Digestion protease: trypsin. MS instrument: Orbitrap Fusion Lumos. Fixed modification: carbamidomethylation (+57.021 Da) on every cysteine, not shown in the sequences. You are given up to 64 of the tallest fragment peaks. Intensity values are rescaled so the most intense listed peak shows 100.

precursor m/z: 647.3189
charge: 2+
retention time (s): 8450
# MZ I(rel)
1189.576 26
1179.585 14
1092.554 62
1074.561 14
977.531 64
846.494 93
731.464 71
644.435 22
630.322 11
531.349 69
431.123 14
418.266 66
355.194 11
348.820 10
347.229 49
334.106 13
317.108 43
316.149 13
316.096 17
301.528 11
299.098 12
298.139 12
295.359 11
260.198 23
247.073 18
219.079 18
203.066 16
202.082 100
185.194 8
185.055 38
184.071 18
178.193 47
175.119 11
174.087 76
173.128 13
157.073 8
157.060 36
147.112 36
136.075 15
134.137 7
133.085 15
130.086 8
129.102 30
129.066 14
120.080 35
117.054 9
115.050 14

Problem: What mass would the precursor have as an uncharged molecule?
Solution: 1292.623 Da, where the mass equals 2 times (m/z − 1.00728).

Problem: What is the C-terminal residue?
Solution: Lysine (K)

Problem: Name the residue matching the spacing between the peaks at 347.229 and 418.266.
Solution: A residue mass of 71.037, that of alanine (A), matches the observed gap of 71.037.

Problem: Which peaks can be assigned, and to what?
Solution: 147.112 [y1] | 260.198 [y2] | 347.229 [y3] | 418.266 [y4] | 531.349 [y5] | 644.435 [y6] | 731.464 [y7] | 846.494 [y8] | 977.531 [y9] | 1092.554 [y10] | 1179.585 [y11] | 202.082 [b2] | 317.108 [b3] | 129.102 [y1-H2O] | 130.086 [y1-NH3] | 1074.561 [y10-H2O] | 184.071 [b2-H2O] | 185.055 [b2-NH3] | 299.098 [b3-H2O] | 431.123 [b4-NH3] | 174.087 [a2] | 203.066 [int(SD)] | 219.079 [int(DM-CO)] | 247.073 [int(DM)] | 298.139 [int(DSI-H2O)] | 316.096 [int(SDM-H2O)] | 316.149 [int(DSI)] | 334.106 [int(SDM)]

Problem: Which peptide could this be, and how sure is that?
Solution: NSDMDSILASLK - 99%